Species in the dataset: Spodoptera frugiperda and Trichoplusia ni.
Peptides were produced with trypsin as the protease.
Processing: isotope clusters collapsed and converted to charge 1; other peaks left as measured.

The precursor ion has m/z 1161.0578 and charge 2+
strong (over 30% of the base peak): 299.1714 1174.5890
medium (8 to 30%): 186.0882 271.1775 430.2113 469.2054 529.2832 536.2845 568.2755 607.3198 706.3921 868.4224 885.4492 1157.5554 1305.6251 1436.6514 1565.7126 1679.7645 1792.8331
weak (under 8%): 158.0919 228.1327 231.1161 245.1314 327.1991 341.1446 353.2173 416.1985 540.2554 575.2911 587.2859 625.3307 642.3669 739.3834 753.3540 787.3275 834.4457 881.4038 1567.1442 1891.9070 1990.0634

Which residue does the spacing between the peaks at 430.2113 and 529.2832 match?
The gap amounts to 99.0719; the matching residue is valine (V) at residue mass 99.0684.

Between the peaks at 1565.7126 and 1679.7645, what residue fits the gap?
Spacing 114.0519 -> asparagine (N), residue mass 114.0429.

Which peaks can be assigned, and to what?
  536.2845 y4
  607.3198 y5
  706.3921 y6
  834.4457 y7
  1174.5890 y10
  1305.6251 y11
  1436.6514 y12
  1565.7126 y13
  1679.7645 y14
  1792.8331 y15
  1891.9070 y16
  186.0882 b2
  299.1714 b3
  430.2113 b4
  529.2832 b5
  642.3669 b6
  885.4492 b8
  1157.5554 y10-17
  625.3307 b6-17
  739.3834 b7-17
  868.4224 b8-17
  158.0919 a2
  271.1775 a3
  228.1327 internal LN
  231.1161 internal MV
  245.1314 internal LM
  341.1446 internal PNE
  469.2054 internal PNEQ
  568.2755 internal PNEQV

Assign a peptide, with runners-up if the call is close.
NALMVLNEMMPNEQVANQFK
Chance of being right: 0.99

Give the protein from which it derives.
Double-stranded RNA-specific editase 1-like isoform X1 (LOC113501977, A0A7E5WEI7, Trichoplusia ni), residues 133 to 152.

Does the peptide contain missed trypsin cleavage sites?
Missed sites: 0.

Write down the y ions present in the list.
y4, y5, y6, y7, y10, y11, y12, y13, y14, y15 and y16.

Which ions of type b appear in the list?
b2, b3, b4, b5, b6 and b8.